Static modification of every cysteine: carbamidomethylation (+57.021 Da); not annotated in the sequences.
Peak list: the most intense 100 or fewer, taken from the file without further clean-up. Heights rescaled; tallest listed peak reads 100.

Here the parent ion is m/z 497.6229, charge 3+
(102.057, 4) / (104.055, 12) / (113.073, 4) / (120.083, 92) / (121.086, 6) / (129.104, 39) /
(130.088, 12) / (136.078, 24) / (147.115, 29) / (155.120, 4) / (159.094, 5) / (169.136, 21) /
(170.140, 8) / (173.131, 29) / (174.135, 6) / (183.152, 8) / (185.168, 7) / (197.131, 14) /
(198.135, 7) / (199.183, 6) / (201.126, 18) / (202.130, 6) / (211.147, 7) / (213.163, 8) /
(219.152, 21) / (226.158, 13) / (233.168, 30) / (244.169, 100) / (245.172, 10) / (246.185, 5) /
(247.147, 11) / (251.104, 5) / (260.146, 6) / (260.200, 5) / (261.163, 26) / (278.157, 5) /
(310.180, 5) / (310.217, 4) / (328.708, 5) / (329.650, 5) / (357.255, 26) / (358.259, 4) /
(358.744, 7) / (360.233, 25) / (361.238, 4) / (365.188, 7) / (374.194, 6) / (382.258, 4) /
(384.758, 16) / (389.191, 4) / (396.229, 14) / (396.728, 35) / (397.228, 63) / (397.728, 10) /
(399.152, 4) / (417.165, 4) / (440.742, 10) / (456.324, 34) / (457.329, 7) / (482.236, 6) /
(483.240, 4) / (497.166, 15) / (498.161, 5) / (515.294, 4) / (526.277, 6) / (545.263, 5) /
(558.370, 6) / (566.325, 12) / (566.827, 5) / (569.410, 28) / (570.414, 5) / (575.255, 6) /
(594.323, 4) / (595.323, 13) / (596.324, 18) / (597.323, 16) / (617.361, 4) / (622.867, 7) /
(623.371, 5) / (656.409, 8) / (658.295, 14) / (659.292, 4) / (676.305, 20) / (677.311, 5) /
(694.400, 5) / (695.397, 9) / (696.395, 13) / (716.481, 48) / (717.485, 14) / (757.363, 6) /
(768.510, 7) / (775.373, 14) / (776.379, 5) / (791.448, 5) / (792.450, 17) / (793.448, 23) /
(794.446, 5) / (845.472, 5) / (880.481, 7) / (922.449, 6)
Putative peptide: MKEGETVFLVLPK
ID confidence: 99%
PTMs: none; Formula: C69H115N15O19S; Intensity explained: 47%; Bonds covered: 10 of 12; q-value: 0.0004; Observed mass: 1489.847 Da
Annotated peaks: imm(E) 102.057 | imm(M) 104.055 | imm(F) 120.083 | imm(F) M+1 121.086 | y1-18 129.104 | y1-17 130.088 | y1 147.115 | y2-18 226.158 | y2 244.169 | y2 M+1 245.172 | b2 260.146 | int. VLP 310.217 | b6-18^2 329.650 | y3 357.255 | y3 M+1 358.259 | y6^2 358.744 | int. VFL 360.233 | int. VFL M+1 361.238 | b3 389.191 | int. EGET 417.165 | y4 456.324 | y4 M+1 457.329 | y5 569.410 | y5 M+1 570.414 | b5 575.255 | b6-18 658.295 | b6-18 M+1 659.292 | b6 676.305 | b6 M+1 677.311 | y6 716.481 | y6 M+1 717.485 | b7-18 757.363 | b7 775.373 | b7 M+1 776.379 | b8 922.449

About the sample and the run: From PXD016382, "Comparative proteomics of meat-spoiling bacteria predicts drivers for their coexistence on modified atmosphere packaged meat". Recorded for this sample: material: bacterial cells; medium: meat simulation medium; time: exponential growth phase. Digested with trypsin. Fragment spectra were generated by HCD and measured on Q Exactive HF-X.